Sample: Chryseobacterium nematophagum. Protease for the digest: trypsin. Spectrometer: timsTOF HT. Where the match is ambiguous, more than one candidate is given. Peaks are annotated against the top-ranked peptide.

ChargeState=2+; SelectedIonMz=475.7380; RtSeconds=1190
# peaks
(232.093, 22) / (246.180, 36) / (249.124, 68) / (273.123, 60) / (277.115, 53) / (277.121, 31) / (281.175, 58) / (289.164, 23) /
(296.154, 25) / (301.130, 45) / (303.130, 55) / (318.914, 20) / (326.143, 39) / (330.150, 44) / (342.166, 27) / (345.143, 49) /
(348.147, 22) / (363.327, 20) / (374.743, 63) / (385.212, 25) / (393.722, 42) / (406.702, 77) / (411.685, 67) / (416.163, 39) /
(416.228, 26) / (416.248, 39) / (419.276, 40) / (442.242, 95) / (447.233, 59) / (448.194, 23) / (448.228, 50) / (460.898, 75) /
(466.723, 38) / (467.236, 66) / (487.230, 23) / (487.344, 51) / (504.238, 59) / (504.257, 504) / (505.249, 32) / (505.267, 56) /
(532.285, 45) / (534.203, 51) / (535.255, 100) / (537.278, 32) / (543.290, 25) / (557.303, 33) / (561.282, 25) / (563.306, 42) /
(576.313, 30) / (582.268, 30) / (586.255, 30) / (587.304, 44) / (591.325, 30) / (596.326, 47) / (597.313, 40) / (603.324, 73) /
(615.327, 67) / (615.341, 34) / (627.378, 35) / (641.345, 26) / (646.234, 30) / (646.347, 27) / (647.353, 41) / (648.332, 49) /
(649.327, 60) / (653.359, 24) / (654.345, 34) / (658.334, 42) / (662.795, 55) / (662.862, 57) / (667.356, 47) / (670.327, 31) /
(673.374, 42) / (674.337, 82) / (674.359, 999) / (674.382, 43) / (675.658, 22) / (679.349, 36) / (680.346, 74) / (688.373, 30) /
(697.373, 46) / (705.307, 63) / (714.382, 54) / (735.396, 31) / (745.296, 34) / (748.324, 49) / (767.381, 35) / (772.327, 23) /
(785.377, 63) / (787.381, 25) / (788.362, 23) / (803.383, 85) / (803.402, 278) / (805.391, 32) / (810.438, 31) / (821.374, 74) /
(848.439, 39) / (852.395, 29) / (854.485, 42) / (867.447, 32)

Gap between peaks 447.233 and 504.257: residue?
Observed difference: 57.024. Matching residue: glycine (G). Residue mass: 57.021.

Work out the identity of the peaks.
447.233,y_4
504.257,y_5
603.324,y_6
674.359,y_7
803.402,y_8
277.121,b_2
504.238,b_5
487.230,y_5-NH3
785.377,y_8-H2O
330.150,b_3-H2O
249.124,a_2
273.123,SGQ internal

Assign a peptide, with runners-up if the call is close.
FEAVGSGQR
Match confidence: confident, 99%

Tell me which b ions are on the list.
b2 and b5.

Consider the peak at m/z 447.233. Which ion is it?
What appears at m/z 447.233 is y_4, namely the last 4 residues (SGQR), charge 1+.

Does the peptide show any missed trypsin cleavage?
None present.